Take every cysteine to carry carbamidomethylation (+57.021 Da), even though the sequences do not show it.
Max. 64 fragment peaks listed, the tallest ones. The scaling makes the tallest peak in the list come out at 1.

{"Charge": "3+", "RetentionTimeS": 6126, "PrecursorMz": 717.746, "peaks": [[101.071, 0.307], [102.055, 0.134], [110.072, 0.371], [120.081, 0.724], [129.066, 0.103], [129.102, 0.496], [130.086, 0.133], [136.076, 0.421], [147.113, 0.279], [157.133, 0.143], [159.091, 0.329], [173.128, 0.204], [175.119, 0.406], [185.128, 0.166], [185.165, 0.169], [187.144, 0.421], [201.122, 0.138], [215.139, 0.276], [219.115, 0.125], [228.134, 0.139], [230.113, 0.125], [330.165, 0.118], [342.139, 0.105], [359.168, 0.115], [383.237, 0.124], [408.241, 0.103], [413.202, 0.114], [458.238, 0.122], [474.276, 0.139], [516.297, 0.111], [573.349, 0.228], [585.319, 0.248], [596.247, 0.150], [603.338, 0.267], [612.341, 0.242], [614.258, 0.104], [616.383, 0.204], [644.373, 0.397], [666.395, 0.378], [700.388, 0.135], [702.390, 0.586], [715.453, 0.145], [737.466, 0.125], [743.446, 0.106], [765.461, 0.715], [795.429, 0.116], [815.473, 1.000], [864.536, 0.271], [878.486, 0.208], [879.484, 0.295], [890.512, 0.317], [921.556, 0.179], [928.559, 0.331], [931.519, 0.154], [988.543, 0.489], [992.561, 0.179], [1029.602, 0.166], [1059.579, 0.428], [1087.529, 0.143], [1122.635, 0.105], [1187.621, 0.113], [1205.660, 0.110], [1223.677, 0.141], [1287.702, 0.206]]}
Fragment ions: 102.055 imm. E, 175.119 y1, 383.237 b7(2+), 408.241 y7(2+), 474.276 y4, 573.349 y5, 603.338 b12-18(2+), 612.341 b12(2+), 666.395 b6, 702.390 y6, 737.466 a7, 765.461 b7, 815.473 y7, 864.536 b8, 921.556 b9, 928.559 y8, 1029.602 y9, 1122.635 b11, 1205.660 b12-18, 1223.677 b12, 1287.702 y12
Top hit: DRLPLAVVGSNTIIEVNGKR
Certainty: 0.99
Mods: none; Monoisotopic mass: 2150.2172 Da; Explained intensity: 38%; Bonds covered: 11 of 19; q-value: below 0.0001; Protein: Septin-7 (Septin7, O55131); Protein positions: 241-260; Neutral mass: 2150.216 Da; Residues whose order the peaks leave open: D1-A6, S10-N11, N17-K19

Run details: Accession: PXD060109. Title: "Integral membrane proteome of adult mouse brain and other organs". The sample comes from Mus musculus. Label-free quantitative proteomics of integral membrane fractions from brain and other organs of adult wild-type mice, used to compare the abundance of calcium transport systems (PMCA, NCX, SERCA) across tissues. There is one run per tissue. Experimental condition: genotype: wild type; material: forebrain; extract: integral membrane fraction (carbonate-extracted); time: adult. Cleaved with trypsin.